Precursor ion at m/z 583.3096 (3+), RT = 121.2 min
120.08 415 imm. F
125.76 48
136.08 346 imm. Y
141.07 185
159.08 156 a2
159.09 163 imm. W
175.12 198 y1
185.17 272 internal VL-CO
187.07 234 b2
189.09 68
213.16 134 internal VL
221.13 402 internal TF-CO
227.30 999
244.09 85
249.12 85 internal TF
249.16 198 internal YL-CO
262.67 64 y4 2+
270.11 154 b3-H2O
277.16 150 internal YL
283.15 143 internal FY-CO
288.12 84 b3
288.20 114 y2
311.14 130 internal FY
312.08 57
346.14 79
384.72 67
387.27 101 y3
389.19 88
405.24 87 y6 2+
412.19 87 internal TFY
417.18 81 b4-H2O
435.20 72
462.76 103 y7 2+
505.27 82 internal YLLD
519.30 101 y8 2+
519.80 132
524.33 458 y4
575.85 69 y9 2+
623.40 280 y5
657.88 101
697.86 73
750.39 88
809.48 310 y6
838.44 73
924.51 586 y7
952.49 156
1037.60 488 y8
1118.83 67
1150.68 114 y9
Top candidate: ADTFYLLDWVHVLR (near certain, 99%)
Formula: C84H122N20O21
Monoisotopic mass: 1746.9093 Da
Intensity explained: 72%
Cleavages seen: 11 of 13
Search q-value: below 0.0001
Order not fixed by the main ion series: A1-D2, F4-Y5

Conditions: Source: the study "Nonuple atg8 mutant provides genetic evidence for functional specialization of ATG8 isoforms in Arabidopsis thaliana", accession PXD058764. In terms of species, the sample is from Arabidopsis thaliana. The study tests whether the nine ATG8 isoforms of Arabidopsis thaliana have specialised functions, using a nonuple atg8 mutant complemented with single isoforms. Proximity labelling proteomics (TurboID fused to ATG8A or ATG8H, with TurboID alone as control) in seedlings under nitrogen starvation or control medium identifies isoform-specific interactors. Digestion of the proteins employed trypsin. For these measurements the instrument was Orbitrap Exploris 480 and fragmentation was done by HCD.